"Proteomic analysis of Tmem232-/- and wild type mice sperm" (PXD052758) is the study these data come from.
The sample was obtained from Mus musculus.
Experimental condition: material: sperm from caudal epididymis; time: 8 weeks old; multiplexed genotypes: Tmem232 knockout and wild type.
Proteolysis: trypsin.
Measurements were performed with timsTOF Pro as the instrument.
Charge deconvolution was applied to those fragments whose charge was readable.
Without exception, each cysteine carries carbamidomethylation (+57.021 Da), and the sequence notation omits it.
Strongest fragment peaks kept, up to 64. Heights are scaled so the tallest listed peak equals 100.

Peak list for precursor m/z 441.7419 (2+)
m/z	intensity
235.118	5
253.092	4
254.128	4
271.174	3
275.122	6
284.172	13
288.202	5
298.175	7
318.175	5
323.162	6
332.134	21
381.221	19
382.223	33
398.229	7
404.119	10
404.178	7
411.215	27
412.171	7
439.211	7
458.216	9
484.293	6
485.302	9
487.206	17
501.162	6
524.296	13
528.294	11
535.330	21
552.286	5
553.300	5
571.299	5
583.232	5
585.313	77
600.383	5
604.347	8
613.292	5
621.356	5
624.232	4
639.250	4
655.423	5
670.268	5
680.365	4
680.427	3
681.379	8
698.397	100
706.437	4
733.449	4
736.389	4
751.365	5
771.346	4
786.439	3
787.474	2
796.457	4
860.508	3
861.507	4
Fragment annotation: 284.172 is y2 +HK | 381.221 is y3 +P | 528.294 is y4 +F | 585.313 is y5 +G | 698.397 is y6 +I | 398.229 is y7^2 +P | 298.175 is b3 +SPI | 736.389 is b7 | 681.379 is y6-17 | 235.118 is int. PH | 439.211 is int. GFPH
Matches:
1) SPIGFPHK (prob. 0.99)
Modifications: none
Formula: C42H63N11O10
Theoretical neutral mass: 881.4759 Da
Precursor mass error: -7.6 ppm
Intensity explained: 45%
Protein: Clusterin (Clu, Q06890)
Specificity: one end was not made by the enzyme